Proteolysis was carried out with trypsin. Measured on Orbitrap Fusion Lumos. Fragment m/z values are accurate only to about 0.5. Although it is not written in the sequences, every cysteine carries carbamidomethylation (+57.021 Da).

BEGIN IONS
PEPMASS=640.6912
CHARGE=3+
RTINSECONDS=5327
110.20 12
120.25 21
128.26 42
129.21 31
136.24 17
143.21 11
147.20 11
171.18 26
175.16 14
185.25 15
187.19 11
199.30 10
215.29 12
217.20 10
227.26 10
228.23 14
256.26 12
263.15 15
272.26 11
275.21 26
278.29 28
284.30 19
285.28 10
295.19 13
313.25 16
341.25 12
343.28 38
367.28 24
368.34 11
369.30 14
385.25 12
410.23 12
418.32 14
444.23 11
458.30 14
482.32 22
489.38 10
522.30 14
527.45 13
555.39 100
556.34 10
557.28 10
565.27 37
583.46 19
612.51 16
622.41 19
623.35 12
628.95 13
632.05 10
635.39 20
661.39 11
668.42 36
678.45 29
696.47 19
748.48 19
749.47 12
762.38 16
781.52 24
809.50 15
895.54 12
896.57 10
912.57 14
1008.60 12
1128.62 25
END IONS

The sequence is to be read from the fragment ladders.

The precursor's neutral mass is 1919.052 Da, given m/z 640.6912 and charge 3+.

y ions in order from the C-terminus, measured from water plus a proton (19.018):
y1 175.16: +156.14 = R
y2 272.26: +97.10 = P
y3 343.28: +71.02 = A
y4 458.30: +115.02 = D
y5 555.39: +97.09 = P
y6 668.42: +113.03 = L/I
y7 781.52: +113.10 = L/I
y8 912.57: +131.05 = M
Difference between MH+ and the last y ion: 1007.49 = a gap that this step does not resolve

b ladder (N-terminus first), start = proton (1.007):
b(n) 256.26: +255.25 = a gap that could be R + V
b(n) 369.30: +113.04 = L/I
b(n) 482.32: +113.02 = L/I
b(n) 583.46: +101.14 = T
b(n) 696.47: +113.01 = L/I
b(n) 1008.60: +312.13 = perhaps R + R

The steps fix <255.25>LLTL<312.13>MLLPDAPR, where a mass stands for residues that they leave open. Any L could be I.

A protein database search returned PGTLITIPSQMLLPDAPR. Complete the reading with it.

- PGT: calculated 255.122, observed 255.25
- PSQ: calculated 312.143, observed 312.13
Whole peptide: calculated 1919.055 Da, measured 1919.052.

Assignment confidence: firm, 99%
Assignments:
- y1, 175.16
- a3, 228.23
- b3, 256.26
- y2, 272.26
- y5++, 278.29
- a4, 341.25
- y3, 343.28
- b4, 369.30
- y4, 458.30
- b5, 482.32
- y5, 555.39
- y5 iso1, 556.34
- b6, 583.46
- y6, 668.42
- b7-H2O, 678.45
- b7, 696.47
- y7, 781.52
- y8-NH3, 895.54
- y8, 912.57
- b10, 1008.60